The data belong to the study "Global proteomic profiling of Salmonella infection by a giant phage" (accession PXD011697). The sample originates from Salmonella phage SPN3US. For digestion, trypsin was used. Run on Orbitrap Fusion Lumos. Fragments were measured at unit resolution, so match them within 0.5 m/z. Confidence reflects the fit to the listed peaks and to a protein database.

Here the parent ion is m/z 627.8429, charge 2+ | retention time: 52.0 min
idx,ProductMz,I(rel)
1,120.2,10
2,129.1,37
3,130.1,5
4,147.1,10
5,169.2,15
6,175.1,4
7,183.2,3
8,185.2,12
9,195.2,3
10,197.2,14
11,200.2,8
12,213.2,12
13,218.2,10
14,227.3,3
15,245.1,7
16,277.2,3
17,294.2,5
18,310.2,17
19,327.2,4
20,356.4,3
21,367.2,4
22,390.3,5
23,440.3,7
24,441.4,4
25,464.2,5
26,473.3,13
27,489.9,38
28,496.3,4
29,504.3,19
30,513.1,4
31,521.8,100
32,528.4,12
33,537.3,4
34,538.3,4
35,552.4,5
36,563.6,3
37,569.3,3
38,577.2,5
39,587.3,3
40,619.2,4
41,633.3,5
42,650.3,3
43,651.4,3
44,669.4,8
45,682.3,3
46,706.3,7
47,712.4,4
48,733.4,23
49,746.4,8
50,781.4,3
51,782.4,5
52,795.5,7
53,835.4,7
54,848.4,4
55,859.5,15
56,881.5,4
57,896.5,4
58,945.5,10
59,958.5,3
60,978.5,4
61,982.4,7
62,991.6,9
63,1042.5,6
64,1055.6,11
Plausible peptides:
- LVPPDPGM(ox)TLAK, high
Molecular formula: C56H95N13O17S | Theoretical neutral mass: 1253.6690 Da | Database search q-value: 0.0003 | Measured neutral mass: 1253.671 Da | Order not shown by the fragments: L1-V2, P6-L10
Explained peaks: [(129.1, "y1-H2O"), (147.1, "y1"), (185.2, "a2"), (195.2, "b2-H2O"), (200.2, "y2-H2O"), (213.2, "b2"), (218.2, "y2"), (310.2, "b3"), (367.2, "y7++"), (473.3, "y9++"), (504.3, "b5-H2O"), (521.8, "y10++"), (733.4, "y7"), (848.4, "y8"), (896.5, "a9"), (945.5, "y9"), (1042.5, "y10")]